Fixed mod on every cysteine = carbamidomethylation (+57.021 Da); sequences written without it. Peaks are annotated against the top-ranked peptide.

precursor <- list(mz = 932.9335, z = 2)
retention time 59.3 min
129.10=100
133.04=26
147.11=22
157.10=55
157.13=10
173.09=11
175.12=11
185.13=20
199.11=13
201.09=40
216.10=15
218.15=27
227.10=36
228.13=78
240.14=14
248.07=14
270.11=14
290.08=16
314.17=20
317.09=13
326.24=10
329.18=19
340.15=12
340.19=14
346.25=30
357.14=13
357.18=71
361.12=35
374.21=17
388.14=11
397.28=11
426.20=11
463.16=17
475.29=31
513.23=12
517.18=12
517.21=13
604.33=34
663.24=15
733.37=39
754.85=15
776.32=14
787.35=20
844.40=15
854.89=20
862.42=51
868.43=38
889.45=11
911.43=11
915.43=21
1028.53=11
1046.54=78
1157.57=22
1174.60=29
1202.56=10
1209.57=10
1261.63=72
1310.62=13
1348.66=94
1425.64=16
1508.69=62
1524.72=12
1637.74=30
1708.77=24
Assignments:
| m/z | ion |
|---|---|
| 129.10 | a(1) |
| 1348.66 | y(12) |
| 1046.54 | y(9) |
| 228.13 | b(2) |
| 1261.63 | y(11) |
| 357.18 | b(3) |
| 1508.69 | y(13) |
| 157.10 | b(1) |
| 862.42 | y(7) |
| 201.09 | int. AE |
| 733.37 | y(6) |
| 361.12 | int. AEC |
| 604.33 | y(5) |
| 475.29 | y(4) |
| 346.25 | y(3) |
| 1637.74 | y(14) |
| 1174.60 | y(10) |
| 218.15 | y(2) |
| 133.04 | immonium C(cam) |
| 1708.77 | y(15) |
| 1157.57 | y(10)-NH3 |
| 147.11 | y(1) |
| 854.89 | y(15)^2 |
| 185.13 | int. LA |
| 314.17 | int. LAE |
| 329.18 | a(3) |
| 463.16 | int. CSSQ |
| 290.08 | int. EC |
| 844.40 | y(7)-H2O |
| 754.85 | y(13)^2 |
| 216.10 | int. SQ |
| 248.07 | int. CS |
| 517.21 | b(4) |
| 517.18 | int. EEEE |
| 388.14 | int. EEE |
| 173.09 | int. AE-CO |
| 1028.53 | y(9)-H2O |
| 157.13 | int. LA-CO |
Candidate: (+43.01)-IAECSSQLAEEEEKAK (prob. 0.99)
Mods: carbamylation on the N-terminus
Formula: C75H125N21O32S
Intensity explained: 77%
Bond coverage: 14 of 15
Measured neutral mass: 1863.852 Da
Stretches of unproven order: L8-A9

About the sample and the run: The sample material stems from Homo sapiens. The sample: clinical group: histologically normal; time: fetal; material: heart; extract: basic reversed-phase peptide fractionation; method: basic reversed-phase fractionation, LTQ Orbitrap Elite; fraction: 13. Protein digestion was performed with trypsin. Fragmented by HCD.